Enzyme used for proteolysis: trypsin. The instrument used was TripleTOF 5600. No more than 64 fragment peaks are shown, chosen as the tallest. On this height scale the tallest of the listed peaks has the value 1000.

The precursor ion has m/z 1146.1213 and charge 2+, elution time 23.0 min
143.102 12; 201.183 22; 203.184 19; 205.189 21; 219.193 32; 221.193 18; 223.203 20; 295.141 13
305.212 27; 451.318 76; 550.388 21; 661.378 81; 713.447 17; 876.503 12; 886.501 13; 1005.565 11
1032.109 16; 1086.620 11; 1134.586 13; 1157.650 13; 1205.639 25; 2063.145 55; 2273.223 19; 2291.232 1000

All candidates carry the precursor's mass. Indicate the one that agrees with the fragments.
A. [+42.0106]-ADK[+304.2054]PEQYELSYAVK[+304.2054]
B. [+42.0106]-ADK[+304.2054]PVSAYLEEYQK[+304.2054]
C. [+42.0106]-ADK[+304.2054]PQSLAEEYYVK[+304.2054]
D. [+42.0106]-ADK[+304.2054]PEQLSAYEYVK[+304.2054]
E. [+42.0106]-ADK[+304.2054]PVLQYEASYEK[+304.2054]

Answer: C
Matches among the b and y ions: 4 for A, 3 for B, 12 for C, 6 for D and 3 for E.

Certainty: 99%
Fragment assignments: tag ion 305.212, y(1) 451.318, y(2) 550.388, b(3) 661.378, y(3) 713.447, y(4) 876.503, b(5) 886.501, y(5) 1005.565, b(7) 1086.620, y(6) 1134.586, b(8) 1157.650, y(7) 1205.639, y(12) 2063.145, precursor 2291.232